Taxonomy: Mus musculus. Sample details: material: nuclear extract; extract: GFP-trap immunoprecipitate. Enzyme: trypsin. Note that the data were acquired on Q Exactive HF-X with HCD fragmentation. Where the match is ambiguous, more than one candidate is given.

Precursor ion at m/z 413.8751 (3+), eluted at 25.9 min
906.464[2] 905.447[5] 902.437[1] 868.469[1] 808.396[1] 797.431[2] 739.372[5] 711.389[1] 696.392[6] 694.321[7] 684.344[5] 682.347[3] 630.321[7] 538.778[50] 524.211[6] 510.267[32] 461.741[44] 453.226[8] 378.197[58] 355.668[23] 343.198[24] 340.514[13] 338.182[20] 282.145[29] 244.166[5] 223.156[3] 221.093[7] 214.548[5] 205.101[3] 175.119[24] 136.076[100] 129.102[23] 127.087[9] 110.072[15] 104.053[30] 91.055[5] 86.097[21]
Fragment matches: 175.12 is y1 +R, 338.18 is y2 +Y, 461.74 is y7²⁺, 510.27 is y8²⁺ +P, 340.51 is y8³⁺, 538.78 is y9²⁺ +G, 221.09 is b2 +YG, 902.44 is b8, 808.40 is y6-NH3, 905.45 is y7-NH3, 453.23 is y7-NH3²⁺, 378.20 is b7-H2O²⁺, 682.35 is int(PPTRTE), 136.08 is imm. Y
Best candidate: YGPPTRTEYR - 99%
Molecular formula: C55H82N16O17
Precursor error: -0.7 ppm
Matched intensity: 61%
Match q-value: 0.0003
Protein: Serine/arginine-rich splicing factor 4 (Srsf4, Q8VE97)
Taxon: Mus musculus